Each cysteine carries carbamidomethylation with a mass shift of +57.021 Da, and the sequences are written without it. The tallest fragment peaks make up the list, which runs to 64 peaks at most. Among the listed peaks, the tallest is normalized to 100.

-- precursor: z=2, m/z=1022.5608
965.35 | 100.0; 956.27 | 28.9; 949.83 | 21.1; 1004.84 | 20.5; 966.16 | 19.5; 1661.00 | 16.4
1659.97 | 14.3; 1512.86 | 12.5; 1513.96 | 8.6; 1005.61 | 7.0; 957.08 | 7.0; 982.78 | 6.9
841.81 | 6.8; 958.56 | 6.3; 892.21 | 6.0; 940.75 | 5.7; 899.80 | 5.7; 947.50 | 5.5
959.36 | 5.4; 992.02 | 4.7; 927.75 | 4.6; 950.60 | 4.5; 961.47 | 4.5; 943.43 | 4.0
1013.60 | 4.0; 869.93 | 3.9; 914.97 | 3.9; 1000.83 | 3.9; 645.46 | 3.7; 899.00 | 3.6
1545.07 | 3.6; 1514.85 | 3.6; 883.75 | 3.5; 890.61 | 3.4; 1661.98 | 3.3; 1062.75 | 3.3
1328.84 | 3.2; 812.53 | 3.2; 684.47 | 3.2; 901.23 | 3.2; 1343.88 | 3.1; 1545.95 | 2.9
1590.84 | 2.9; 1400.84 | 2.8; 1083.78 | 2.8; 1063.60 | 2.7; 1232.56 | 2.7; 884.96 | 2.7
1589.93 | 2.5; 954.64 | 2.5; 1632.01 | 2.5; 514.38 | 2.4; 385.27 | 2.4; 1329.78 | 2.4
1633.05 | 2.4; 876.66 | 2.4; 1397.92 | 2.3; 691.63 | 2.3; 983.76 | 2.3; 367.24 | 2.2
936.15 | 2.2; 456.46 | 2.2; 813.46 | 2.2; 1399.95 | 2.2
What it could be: {"DTRVIVQGITGSTALFHTK": "very strong, 99%"}
Mods: none; Calculated mass: 2043.1113 Da; Cleavages seen: 10 of 18; Residues whose order the peaks leave open: T2-V6, G8-I9, G11-T13, H17-T18
Annotated peaks:
  965.35 y18^2+
  956.27 y18-H2O^2+
  949.83 b18^2+
  1661.00 b16 13C
  1659.97 b16
  1512.86 b15
  1513.96 b15 13C
  982.78 b9
  961.47 y9
  943.43 y9-H2O
  1013.60 precursor-H2O^2+
  645.46 y5
  1062.75 y10
  1328.84 b13
  812.53 b7
  684.47 b6
  1343.88 y13-NH3
  1083.78 b10
  1063.60 y10 13C
  1232.56 y12
  954.64 a9
  1632.01 a16
  514.38 y4-H2O
  385.27 y3
  1329.78 b13 13C
  983.76 b9 13C
  367.24 y3-H2O
  1399.95 b14

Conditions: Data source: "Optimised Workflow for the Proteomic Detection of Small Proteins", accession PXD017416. Source organism: Bacillus subtilis subsp. subtilis str. 168. The sample: strain: 168 trp+; material: cells (intracellular proteins); extract: Lys-C digest; method: LTQ Orbitrap Elite, CID. MS/MS fragmentation: CID. MS2 resolution: low (0.5 m/z tolerance).